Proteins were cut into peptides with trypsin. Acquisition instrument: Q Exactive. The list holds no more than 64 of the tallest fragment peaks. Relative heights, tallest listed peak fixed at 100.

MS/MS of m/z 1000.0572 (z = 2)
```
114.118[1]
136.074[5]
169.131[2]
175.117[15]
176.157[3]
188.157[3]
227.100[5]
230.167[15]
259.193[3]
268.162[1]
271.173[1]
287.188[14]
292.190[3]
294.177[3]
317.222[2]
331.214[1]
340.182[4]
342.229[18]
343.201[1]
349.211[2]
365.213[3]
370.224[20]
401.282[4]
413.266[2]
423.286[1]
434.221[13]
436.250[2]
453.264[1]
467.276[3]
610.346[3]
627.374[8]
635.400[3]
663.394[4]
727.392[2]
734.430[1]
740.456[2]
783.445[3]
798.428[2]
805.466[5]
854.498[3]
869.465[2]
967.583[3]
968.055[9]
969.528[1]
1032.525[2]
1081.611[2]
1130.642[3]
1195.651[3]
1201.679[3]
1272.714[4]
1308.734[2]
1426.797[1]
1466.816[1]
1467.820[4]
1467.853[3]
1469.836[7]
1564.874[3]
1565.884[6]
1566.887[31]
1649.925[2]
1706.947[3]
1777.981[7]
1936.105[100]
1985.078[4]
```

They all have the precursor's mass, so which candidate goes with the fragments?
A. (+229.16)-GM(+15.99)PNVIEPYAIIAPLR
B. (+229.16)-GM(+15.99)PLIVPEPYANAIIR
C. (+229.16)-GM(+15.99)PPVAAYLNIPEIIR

The answer is C. Counting the matched b and y ions gives 5 for A, 6 for B and 17 for C.

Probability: 99%
Explained peaks: 175.117 [y1] | 401.282 [y3] | 627.374 [y5] | 740.456 [y6] | 854.498 [y7] | 967.583 [y8] | 1130.642 [y9] | 1201.679 [y10] | 1272.714 [y11] | 1565.884 [y14] | 783.445 [y14(2+)] | 287.188 [b1] | 434.221 [b2] | 727.392 [b5] | 798.428 [b6] | 869.465 [b7] | 1032.525 [b8] | 271.173 [y2-17] | 610.346 [y5-17] | 370.224 [b2-64] | 467.276 [b3-64] | 663.394 [b5-64] | 734.430 [b6-64] | 805.466 [b7-64] | 1081.611 [b9-64] | 1195.651 [b10-64] | 1308.734 [b11-64] | 259.193 [a1] | 968.055 [prec-64(2+)] | 268.162 [int PVA] | 294.177 [int PPV] | 340.182 [int IPE] | 365.213 [int PPVA] | 436.250 [int PPVAA] | 453.264 [int IPEI] | 136.074 [immonium Y] | 230.167 [tag ion]